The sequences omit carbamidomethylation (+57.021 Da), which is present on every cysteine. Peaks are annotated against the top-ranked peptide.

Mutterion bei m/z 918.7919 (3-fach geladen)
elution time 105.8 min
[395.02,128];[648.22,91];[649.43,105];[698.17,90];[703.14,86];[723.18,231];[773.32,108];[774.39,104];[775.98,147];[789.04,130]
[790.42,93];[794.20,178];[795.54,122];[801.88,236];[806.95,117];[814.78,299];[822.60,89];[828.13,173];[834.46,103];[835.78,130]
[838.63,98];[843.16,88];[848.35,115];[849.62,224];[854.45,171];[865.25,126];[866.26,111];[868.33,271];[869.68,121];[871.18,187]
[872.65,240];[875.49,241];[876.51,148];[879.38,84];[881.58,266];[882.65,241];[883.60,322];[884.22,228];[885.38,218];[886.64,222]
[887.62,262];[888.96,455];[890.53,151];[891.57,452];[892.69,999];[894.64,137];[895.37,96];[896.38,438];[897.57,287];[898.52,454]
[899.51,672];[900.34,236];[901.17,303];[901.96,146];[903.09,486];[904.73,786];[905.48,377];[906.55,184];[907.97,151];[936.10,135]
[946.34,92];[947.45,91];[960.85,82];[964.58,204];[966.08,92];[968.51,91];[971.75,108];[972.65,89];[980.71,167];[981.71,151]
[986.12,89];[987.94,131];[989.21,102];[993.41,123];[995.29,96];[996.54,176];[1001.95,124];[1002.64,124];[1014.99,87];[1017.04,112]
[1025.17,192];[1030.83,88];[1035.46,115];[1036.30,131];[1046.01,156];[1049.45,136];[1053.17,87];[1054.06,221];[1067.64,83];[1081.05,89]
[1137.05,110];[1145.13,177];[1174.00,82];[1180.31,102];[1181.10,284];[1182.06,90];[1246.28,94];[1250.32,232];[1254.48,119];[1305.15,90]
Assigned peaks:
993.41	y9
896.38	y16++
1054.06	y19++ +GCV
648.22	b5
964.58	b8 +GCV
881.58	b15++
1081.05	b19++
1145.13	b20++ +Q
848.35	b7-NH3 or y8-NH3
865.25	b7 or y8
Interpretation: ICFNIGCVNTILENLQAAEQAFTK (prob. 90%)
Modifications: only the fixed ones | Elemental formula: C120H192N32O38S2 | Matched intensity: 10% | Measured neutral mass: 2753.354 Da

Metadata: For digestion, trypsin was used. The fragments were produced by CID. Low-resolution MS/MS; allow 0.5 m/z on fragment masses.